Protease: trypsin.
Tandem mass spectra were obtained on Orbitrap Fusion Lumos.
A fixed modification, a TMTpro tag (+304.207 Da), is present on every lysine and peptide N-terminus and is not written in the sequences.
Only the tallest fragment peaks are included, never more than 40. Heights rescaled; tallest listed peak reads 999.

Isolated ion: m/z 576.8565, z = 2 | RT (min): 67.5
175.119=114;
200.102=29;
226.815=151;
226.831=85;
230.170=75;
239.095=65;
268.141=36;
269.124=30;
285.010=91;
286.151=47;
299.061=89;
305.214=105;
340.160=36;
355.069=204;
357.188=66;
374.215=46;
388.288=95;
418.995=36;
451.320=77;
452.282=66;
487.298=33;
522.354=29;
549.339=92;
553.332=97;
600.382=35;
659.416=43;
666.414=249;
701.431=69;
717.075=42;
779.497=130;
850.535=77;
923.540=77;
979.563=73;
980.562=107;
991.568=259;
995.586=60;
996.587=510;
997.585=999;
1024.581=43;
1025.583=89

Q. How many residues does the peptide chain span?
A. It has 7 residues.

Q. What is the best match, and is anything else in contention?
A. FTLIAQR
Reliability: 99%

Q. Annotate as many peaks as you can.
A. y1 = 175.119; y2-NH3 = 286.151; cleaved tag = 305.214; y3-NH3 = 357.188; y3 = 374.215; b1 = 452.282; y4 = 487.298; b2 = 553.332; y5 = 600.382; b3 = 666.414; y6 = 701.431; b4 = 779.497; b5 = 850.535

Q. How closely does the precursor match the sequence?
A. m/z calculated: 576.8566. Resulting error: -0.2 ppm.

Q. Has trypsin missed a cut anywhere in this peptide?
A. None.

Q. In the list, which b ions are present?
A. b1, b2, b3, b4 and b5.